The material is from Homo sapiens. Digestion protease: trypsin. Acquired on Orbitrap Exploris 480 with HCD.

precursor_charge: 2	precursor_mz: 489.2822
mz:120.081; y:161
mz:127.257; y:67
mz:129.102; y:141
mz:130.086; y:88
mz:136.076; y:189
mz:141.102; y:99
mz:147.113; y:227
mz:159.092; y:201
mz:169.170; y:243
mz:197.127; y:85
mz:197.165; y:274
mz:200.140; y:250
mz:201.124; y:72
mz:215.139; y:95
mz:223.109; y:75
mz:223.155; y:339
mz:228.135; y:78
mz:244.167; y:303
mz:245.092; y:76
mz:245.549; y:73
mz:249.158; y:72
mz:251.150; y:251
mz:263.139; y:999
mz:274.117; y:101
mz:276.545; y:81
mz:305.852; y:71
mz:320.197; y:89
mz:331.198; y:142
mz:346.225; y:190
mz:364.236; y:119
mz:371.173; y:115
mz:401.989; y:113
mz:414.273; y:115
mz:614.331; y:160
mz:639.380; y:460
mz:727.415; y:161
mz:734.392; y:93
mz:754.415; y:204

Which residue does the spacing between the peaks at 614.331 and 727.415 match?
That is a gap of 113.084, so it matches leucine or isoleucine (L/I) (residue mass 113.084).

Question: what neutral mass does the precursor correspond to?
Neutral mass = 2 × (m/z − 1.00728) = 976.550 Da.

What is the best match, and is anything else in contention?
HILPWSPK
Conf.: very strong
Other candidates: nothing close

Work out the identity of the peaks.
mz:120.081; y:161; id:?
mz:127.257; y:67; id:?
mz:129.102; y:141; id:y1-H2O
mz:130.086; y:88; id:y1-NH3
mz:136.076; y:189; id:?
mz:141.102; y:99; id:?
mz:147.113; y:227; id:y1
mz:159.092; y:201; id:W immonium
mz:169.170; y:243; id:?
mz:197.127; y:85; id:?
mz:197.165; y:274; id:?
mz:200.140; y:250; id:?
mz:201.124; y:72; id:?
mz:215.139; y:95; id:?
mz:223.109; y:75; id:?
mz:223.155; y:339; id:a2
mz:228.135; y:78; id:?
mz:244.167; y:303; id:y2
mz:245.092; y:76; id:?
mz:245.549; y:73; id:?
mz:249.158; y:72; id:?
mz:251.150; y:251; id:b2
mz:263.139; y:999; id:?
mz:274.117; y:101; id:?
mz:276.545; y:81; id:?
mz:305.852; y:71; id:?
mz:320.197; y:89; id:?
mz:331.198; y:142; id:y3
mz:346.225; y:190; id:b3-H2O
mz:364.236; y:119; id:b3
mz:371.173; y:115; id:internal-PWS
mz:401.989; y:113; id:?
mz:414.273; y:115; id:?
mz:614.331; y:160; id:y5
mz:639.380; y:460; id:?
mz:727.415; y:161; id:y6
mz:734.392; y:93; id:?
mz:754.415; y:204; id:?

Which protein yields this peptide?
Pancreatic triacylglycerol lipase (PNLIP, P16233), residues 42 to 49.

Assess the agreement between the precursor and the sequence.
By calculation the m/z is 489.2820, which means an error of +0.4 ppm.

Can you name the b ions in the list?
b2 and b3.